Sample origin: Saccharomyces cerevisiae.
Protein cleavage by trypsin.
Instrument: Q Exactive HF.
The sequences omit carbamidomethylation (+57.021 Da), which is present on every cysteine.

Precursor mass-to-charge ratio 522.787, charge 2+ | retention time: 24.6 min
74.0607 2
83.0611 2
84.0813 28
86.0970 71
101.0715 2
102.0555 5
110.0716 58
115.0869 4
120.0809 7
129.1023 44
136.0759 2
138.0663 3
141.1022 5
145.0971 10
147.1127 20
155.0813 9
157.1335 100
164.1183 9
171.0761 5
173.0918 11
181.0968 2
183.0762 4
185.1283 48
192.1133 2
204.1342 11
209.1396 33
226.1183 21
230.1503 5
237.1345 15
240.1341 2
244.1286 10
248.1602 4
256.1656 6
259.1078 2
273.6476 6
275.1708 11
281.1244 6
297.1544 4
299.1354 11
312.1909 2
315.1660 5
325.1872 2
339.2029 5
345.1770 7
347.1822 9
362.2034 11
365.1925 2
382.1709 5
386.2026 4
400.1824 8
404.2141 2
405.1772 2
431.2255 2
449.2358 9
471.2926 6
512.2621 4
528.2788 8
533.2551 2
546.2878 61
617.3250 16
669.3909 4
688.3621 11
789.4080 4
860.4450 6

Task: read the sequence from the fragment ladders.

Neutral mass 1043.559 Da (precursor m/z 522.787, 2+).

y series, read from the C-terminus, beginning at water plus a proton (19.018):
y1 147.1127: +128.0949 = K
y2 248.1602: +101.0475 = T
y3 362.2034: +114.0432 = N
y4 449.2358: +87.0324 = S
y5 546.2878: +97.0520 = P
y6 617.3250: +71.0372 = A
y7 688.3621: +71.0371 = A
y8 789.4080: +101.0459 = T
y9 860.4450: +71.0370 = A
Going from the last y ion to the whole peptide (MH+): 184.12 = possibly A + L/I (order not shown)

b ladder, starting at 1.007 for a proton, read from the N-terminus:
b2 185.1283: +184.1210 = possibly A + L/I (order not shown)
b3 256.1656: +71.0373 = A

Result: <gap 184.1210>ATAAPSNTK, incomplete where a mass is shown.

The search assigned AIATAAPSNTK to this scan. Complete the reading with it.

The gap of 184.1210 is AI, calculated 184.121.
Calculated mass 1043.561 Da; observed 1043.559 Da.

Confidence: almost certain
Fragment matches:
147.1127  y1+
248.1602  y2+
362.2034  y3+
449.2358  y4+
546.2878  y5+
273.6476  y5++
617.3250  y6+
688.3621  y7+
789.4080  y8+
860.4450  y9+
185.1283  b2+
256.1656  b3+
129.1023  y1-H2O+
230.1503  y2-H2O+
345.1770  y3-NH3+
431.2255  y4-H2O+
528.2788  y5-H2O+
386.2026  y8-H2O++
339.2029  b4-H2O+
157.1335  a2+
145.0971  int. AT-CO
155.0813  int. AT-H2O
173.0918  int. AT
226.1183  int. ATA-H2O
240.1341  int. AAP
244.1286  int. ATA
281.1244  int. PSN-H2O
299.1354  int. PSN
315.1660  int. ATAA
400.1824  int. PSNT
74.0607  imm(T)
84.0813  imm(K-NH3)
86.0970  imm(L/I)